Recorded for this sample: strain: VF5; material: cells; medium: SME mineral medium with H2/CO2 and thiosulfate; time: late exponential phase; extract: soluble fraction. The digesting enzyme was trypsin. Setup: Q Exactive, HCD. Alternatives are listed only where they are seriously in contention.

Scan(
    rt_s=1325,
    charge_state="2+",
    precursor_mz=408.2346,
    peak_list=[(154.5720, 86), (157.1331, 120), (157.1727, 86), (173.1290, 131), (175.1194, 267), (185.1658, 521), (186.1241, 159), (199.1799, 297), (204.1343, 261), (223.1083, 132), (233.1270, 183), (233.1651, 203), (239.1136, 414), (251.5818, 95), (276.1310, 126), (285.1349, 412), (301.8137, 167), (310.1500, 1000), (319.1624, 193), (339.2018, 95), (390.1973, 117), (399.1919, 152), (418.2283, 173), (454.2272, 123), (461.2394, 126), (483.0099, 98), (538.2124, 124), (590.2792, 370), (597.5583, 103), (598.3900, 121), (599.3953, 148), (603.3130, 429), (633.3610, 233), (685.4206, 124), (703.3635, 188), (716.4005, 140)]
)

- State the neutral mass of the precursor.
  By the relation M = (m/z − 1.00728) × 2, M is 814.455 Da.

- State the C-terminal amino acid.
  Lysine, written K.

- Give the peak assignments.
  a2 185.17; y2-H2O 186.12; y2 204.13; y3 319.16; y4 418.23; y6 603.31; y7 716.40

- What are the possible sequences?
  VLNAVDGK (confident, 99%)

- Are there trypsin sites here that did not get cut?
  No, none.

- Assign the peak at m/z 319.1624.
  The ion observed at m/z 319.1624 is y3. It represents the last 3 residues (DGK), charge 1+.

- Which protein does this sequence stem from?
  DNA polymerase III subunit gamma/tau (dnaX, O67707), residues 402 to 409.

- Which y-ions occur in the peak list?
  y2, y3, y4, y6 and y7.